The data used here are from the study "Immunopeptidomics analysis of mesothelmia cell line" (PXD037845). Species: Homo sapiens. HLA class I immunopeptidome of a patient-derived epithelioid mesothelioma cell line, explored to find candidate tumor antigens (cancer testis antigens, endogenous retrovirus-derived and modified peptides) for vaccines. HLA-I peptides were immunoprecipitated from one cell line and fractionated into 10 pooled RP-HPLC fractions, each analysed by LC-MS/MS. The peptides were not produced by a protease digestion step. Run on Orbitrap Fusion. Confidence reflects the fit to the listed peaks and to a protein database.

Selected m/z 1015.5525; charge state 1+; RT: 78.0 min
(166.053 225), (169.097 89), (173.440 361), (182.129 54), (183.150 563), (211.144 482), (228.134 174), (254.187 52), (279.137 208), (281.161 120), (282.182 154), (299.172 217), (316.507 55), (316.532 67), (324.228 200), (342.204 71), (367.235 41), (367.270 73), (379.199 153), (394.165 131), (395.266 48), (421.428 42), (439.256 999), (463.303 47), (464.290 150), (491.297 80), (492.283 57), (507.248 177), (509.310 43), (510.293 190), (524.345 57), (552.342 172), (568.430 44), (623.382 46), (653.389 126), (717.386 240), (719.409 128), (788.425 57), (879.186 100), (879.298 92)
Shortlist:
- QVAPIIDLM[+15.9949] 99%
Elemental formula: C45H78N10O14S; Share of listed intensity explained: 57%; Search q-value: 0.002; From protein: Ankyrin repeat domain-containing protein 13B (ANKRD13B, Q86YJ7); Protein positions: 385-393; Protein's organism: Homo sapiens; Neutral mass: 1014.545 Da; Order not fixed by the main ion series: Q1-V2, P4-I5
Annotated peaks: 166.053 [y1], 228.134 [b2], 279.137 [y2], 282.182 [internal API], 299.172 [b3], 324.228 [internal PII], 342.204 [internal IID], 379.199 [b4-NH3], 394.165 [y3], 395.266 [internal APII], 439.256 [internal PIID], 491.297 [b5-H2O], 492.283 [b5-NH3], 507.248 [y4], 509.310 [b5], 552.342 [internal PIIDL], 653.389 [y6-CH4SO], 717.386 [y6], 719.409 [b7-H2O], 788.425 [y7]